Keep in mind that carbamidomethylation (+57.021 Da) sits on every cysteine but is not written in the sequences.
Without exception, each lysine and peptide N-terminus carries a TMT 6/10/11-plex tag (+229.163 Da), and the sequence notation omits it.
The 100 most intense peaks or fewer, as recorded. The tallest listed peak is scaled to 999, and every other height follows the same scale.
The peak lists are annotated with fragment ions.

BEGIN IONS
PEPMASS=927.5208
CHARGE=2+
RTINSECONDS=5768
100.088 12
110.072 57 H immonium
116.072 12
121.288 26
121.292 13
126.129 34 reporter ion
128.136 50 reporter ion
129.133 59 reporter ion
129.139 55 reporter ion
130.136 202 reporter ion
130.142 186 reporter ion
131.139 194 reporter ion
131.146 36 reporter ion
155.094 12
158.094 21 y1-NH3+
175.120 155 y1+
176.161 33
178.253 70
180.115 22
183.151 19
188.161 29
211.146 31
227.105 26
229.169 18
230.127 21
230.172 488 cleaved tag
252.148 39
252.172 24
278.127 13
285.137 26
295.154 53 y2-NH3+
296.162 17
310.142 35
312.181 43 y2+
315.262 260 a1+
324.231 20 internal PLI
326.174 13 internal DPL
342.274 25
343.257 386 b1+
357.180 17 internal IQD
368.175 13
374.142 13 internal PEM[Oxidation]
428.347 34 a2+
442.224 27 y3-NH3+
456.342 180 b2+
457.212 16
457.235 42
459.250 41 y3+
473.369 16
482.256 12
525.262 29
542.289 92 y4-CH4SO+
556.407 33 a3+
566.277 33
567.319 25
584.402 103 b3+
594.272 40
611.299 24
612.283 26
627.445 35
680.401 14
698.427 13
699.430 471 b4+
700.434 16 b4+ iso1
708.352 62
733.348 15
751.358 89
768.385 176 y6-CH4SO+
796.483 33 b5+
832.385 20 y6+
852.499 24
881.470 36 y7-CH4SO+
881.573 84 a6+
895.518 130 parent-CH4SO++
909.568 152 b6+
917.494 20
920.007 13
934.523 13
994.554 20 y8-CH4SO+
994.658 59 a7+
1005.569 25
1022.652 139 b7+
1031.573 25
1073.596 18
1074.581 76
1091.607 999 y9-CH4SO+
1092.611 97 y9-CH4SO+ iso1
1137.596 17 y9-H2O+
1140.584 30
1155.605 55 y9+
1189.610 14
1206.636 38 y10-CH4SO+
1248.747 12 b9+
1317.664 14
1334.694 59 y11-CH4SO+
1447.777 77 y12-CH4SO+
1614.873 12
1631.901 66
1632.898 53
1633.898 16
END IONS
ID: IIQDPLIPEM[Oxidation]FHR (prob. 0.99)
Precursor mass error: +10.7 ppm
Share of listed intensity explained: 79%
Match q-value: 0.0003
Source protein: Transcriptional regulator, Crp/Fnr family (Dhaf_0714, B8FVZ2)
Order taken from the database: P8-E9

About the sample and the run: Sample organism: Desulfitobacterium hafniense DCB-2. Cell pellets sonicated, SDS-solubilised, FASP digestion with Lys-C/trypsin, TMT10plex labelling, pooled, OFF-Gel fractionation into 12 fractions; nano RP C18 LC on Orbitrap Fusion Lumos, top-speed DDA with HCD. Sample conditions: strain: DCB-2; material: cells; extract: OFF-Gel peptide fraction; fraction: 05. Proteolysis was carried out with trypsin. Fragmentation was carried out by HCD, with Orbitrap Fusion Lumos as the instrument.